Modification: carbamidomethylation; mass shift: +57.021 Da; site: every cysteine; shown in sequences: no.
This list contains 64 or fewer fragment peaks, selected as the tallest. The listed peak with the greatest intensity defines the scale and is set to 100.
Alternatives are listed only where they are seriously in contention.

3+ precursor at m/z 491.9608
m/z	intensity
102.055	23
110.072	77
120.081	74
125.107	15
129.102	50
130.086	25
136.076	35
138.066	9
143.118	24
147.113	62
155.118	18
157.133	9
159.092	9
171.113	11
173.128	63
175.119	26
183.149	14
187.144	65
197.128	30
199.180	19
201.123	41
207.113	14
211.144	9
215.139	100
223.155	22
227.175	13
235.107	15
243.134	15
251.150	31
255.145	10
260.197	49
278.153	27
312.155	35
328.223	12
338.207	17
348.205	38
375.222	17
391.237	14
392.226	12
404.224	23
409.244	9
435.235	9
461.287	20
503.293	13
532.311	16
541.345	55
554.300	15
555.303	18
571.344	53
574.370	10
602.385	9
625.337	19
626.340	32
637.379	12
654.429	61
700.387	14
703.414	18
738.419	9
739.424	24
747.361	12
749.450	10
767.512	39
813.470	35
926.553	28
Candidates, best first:
* LSPLHILEPVDLK	high
Modified residues: none
Elemental formula: C69H116N16O19
Monoisotopic mass: 1472.8603 Da
Precursor mass error: +0.2 ppm
Share of listed intensity explained: 41%
Bond coverage: 9 of 12
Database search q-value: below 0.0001
Source protein: Vacuolar protein sorting 13 homolog A (vps13a, A0A8P4KI59)
Position in protein: 739-751
Annotated peaks: {"147.11": "y1", "260.20": "y2", "375.22": "y3", "571.34": "y5", "700.39": "y6", "813.47": "y7", "926.55": "y8", "532.31": "y9^2+", "637.38": "y11^2+", "201.12": "b2", "129.10": "y1-H2O", "130.09": "y1-NH3", "173.13": "a2", "312.16": "int. PVD", "348.21": "int. PLH", "435.24": "int. SPLH", "461.29": "int. PLHI", "574.37": "int. PLHIL", "703.41": "int. PLHILE", "102.06": "immonium E", "110.07": "immonium H"}
Likely interfering peptide: TLILGVLPR, 2+, precursor 491.33. Ions: y1 175.12, b2 215.14, b3 328.22, y5 541.35, y6 654.43, y7 767.51

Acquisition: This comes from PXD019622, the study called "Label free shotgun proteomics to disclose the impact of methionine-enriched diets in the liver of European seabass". The sample was taken from Dicentrarchus labrax. Conditions of this sample: material: liver; time: 85 days of feeding. The proteins were cleaved with trypsin. Instrument | Q Exactive.